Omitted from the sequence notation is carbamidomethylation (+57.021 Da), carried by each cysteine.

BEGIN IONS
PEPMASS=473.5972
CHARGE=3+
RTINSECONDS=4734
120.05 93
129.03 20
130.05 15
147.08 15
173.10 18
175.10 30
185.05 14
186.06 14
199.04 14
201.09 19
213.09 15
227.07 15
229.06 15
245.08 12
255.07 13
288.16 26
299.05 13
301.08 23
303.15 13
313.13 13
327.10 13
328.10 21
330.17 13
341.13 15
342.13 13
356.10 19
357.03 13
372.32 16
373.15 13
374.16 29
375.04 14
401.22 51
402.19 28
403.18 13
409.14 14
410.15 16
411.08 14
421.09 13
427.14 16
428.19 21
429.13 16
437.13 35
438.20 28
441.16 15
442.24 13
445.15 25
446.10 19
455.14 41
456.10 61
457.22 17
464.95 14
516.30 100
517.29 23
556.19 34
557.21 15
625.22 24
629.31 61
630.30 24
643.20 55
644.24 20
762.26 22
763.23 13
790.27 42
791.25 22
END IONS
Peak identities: no ion series assigned
Peptide call: unassigned

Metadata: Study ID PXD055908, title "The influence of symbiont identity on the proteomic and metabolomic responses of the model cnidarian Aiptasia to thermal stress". The specimen is from Exaiptasia diaphana. Sample details: material: host tissue fraction (symbionts removed). The enzyme used for digestion was trypsin. MS instrument: Orbitrap Fusion Lumos | fragmentation: HCD. Expect fragment mass errors of up to 0.5 m/z.